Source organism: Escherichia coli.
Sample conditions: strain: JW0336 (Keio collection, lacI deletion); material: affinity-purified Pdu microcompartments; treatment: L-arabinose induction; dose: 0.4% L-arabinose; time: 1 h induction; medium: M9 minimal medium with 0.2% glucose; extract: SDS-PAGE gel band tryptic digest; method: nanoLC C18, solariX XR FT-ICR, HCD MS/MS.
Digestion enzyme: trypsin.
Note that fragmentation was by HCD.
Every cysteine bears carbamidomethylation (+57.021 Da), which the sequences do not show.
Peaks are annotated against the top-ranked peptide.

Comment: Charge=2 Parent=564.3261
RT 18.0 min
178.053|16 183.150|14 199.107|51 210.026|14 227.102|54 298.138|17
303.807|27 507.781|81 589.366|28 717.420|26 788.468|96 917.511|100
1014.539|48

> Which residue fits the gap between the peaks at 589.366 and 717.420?
The spacing comes out at 128.054. That corresponds to glutamine (Q), residue mass 128.059.

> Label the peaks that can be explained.
a2+: 183.150
int PE-CO: 199.107
int PE: 227.102
int PEA: 298.138
y9++: 507.781
y5+: 589.366
y6+: 717.420
y7+: 788.468
y8+: 917.511
y9+: 1014.539

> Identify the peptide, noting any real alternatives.
IPEAQTILSR (secure, 99%)

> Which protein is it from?
Glutathione import ATP-binding protein GsiA (gsiA, Q8X6W1), residues 155 to 164.

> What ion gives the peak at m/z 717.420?
m/z 717.420 = y6+; the last 6 residues (QTILSR), charge 1+.